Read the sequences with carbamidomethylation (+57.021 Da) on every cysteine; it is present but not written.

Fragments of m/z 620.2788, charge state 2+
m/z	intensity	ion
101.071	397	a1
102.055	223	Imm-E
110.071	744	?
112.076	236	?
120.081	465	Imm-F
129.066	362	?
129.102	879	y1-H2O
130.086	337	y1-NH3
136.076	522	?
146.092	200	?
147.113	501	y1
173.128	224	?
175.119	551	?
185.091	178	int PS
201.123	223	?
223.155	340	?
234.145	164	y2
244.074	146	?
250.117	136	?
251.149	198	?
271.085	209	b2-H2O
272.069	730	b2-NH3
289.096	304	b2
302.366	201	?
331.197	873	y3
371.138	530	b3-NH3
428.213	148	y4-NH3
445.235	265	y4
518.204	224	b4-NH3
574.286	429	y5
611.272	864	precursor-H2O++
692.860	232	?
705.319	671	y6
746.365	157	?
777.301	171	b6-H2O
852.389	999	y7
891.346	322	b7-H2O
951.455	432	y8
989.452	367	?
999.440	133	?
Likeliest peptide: QCVFMENPSK, firm, 99%
Modified residues: only the fixed ones
Calculated monoisotopic mass: 1238.5424 Da
Bond coverage: 8 of 9
Neutral mass: 1238.543 Da

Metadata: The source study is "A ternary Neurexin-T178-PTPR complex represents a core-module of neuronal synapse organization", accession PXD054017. Organisms in this study: Mus musculus and Rattus norvegicus. Conditions of this sample: material: brain membrane fraction; treatment: none (input membranes); method: Q Exactive HF-X, HCD top25. Protease used: trypsin. The data were collected using HCD fragmentation.